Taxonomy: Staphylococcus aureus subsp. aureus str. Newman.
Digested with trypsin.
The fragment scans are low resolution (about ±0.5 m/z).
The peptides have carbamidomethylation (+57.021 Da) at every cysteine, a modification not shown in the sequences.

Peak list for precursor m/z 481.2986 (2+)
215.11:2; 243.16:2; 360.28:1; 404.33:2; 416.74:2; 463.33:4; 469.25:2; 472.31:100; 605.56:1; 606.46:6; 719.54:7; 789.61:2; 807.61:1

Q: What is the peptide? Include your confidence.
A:
1) ELLSDK(+8.01)IK(+8.01) (prob. 0.99)

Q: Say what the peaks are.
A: precursor-H2O 2+ at 472.31, y6 at 719.54, y5 at 606.46, a2 at 215.11, y3 at 404.33, b2 at 243.16, b7 at 807.61

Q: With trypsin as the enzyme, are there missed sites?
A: Zero.

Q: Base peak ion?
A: At m/z 472.31: precursor-H2O 2+, corresponding to the whole peptide after loss of water.